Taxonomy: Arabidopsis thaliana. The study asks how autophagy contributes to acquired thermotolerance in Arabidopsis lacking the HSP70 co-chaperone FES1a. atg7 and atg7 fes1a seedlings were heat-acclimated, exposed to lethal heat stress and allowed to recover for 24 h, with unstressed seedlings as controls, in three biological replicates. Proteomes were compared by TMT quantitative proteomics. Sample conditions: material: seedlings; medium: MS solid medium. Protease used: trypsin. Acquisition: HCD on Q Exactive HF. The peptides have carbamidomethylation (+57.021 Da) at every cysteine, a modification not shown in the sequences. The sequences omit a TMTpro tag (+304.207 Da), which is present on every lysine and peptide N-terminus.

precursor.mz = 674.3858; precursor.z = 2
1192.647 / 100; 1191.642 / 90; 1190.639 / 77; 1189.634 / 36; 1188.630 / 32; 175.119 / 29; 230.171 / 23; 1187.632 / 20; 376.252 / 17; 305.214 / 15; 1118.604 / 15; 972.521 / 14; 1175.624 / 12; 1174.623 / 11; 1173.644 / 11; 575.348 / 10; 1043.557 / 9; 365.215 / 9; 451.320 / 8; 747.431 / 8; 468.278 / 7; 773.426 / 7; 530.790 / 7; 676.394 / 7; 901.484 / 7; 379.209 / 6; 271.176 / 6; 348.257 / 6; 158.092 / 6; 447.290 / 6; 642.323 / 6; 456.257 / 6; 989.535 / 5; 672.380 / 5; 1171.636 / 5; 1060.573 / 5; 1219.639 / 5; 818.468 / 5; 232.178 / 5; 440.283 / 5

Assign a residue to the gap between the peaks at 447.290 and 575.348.
Taking the difference yields 128.058, in agreement with glutamine (Q), residue mass 128.059.

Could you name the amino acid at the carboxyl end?
R, arginine.

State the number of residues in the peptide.
Its length is 11 residues.

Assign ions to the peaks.
y1 +R 175.119, y7 672.380, y8 +T 773.426, y9 +Q 901.484, y10 +A 972.521, b1 +A 376.252, b2 +A 447.290, b3 +Q 575.348, b4 +T 676.394, b5 +A 747.431, b6 +A 818.468, b8 +GN 989.535, b9 +A 1060.573, b10 +I 1173.644, y1-NH3 158.092, y2-NH3 271.176, y4-NH3 456.257, a1 348.257, intact tag 305.214

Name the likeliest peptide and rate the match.
AAQTAAGNAIR
Confidence: 0.99

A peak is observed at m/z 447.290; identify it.
At m/z 447.290 the ion is b2, which denotes the first 2 residues (AA), charge 1+.

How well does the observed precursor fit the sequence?
We calculate m/z 674.3868, so the error is -1.5 ppm.

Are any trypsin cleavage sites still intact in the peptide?
No missed sites.

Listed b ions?
b1, b2, b3, b4, b5, b6, b8, b9 and b10.